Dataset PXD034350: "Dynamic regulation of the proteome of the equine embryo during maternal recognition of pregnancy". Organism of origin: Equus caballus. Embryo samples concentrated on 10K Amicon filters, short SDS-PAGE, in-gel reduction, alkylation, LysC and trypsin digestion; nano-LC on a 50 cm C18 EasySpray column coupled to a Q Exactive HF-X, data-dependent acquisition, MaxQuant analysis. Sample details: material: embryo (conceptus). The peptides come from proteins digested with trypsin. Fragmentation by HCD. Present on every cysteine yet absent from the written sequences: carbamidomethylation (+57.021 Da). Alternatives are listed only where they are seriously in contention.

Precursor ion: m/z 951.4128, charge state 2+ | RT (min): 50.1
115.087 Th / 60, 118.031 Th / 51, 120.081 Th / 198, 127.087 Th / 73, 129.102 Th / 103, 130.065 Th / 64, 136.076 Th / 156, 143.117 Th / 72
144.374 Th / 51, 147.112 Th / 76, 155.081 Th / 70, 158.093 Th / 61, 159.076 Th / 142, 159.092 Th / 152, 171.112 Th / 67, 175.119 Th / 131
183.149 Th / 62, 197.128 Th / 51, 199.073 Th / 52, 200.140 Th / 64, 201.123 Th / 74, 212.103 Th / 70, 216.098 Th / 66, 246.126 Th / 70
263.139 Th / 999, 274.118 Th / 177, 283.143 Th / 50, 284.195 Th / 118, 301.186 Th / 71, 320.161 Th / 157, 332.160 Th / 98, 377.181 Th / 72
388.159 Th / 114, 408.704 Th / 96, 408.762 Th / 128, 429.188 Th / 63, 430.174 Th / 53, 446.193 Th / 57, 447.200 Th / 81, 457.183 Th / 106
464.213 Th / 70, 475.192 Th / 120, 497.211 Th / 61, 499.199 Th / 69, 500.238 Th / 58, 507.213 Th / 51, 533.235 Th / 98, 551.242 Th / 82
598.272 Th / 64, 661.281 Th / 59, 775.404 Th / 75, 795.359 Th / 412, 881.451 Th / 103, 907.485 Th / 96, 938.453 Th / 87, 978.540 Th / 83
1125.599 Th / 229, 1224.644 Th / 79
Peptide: SWNSWQGFNPFSSGGPF
Confidence: almost certain, 99%
Also possible: none found
Modified residues: none
Explained intensity: 51%
Backbone bonds with an ion: 10 of 16
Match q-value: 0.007
From protein: DnaJ homolog subfamily C member 3 (DNAJC3, F6XRJ3)
Taxon: Equus caballus
Precursor neutral mass: 1900.811 Da
Peptide ends: one end was not made by the enzyme
Ion assignments:
115.087 Th / 60 none, 118.031 Th / 51 none, 120.081 Th / 198 imm F, 127.087 Th / 73 internal GP-28, 129.102 Th / 103 none, 130.065 Th / 64 none, 136.076 Th / 156 none, 143.117 Th / 72 none
144.374 Th / 51 none, 147.112 Th / 76 none, 155.081 Th / 70 internal GP, 158.093 Th / 61 none, 159.076 Th / 142 none, 159.092 Th / 152 imm W, 171.112 Th / 67 none, 175.119 Th / 131 none
183.149 Th / 62 none, 197.128 Th / 51 none, 199.073 Th / 52 none, 200.140 Th / 64 none, 201.123 Th / 74 none, 212.103 Th / 70 internal NP, 216.098 Th / 66 none, 246.126 Th / 70 a2
263.139 Th / 999 y2, 274.118 Th / 177 b2, 283.143 Th / 50 none, 284.195 Th / 118 none, 301.186 Th / 71 none, 320.161 Th / 157 y3, 332.160 Th / 98 internal PFS, 377.181 Th / 72 y4
388.159 Th / 114 b3, 408.704 Th / 96 none, 408.762 Th / 128 none, 429.188 Th / 63 none, 430.174 Th / 53 none, 446.193 Th / 57 none, 447.200 Th / 81 a4, 457.183 Th / 106 b4-18
464.213 Th / 70 y5, 475.192 Th / 120 b4, 497.211 Th / 61 none, 499.199 Th / 69 none, 500.238 Th / 58 none, 507.213 Th / 51 none, 533.235 Th / 98 y6-18, 551.242 Th / 82 y6
598.272 Th / 64 none, 661.281 Th / 59 b5, 775.404 Th / 75 none, 795.359 Th / 412 y8, 881.451 Th / 103 none, 907.485 Th / 96 none, 938.453 Th / 87 none, 978.540 Th / 83 none
1125.599 Th / 229 none, 1224.644 Th / 79 none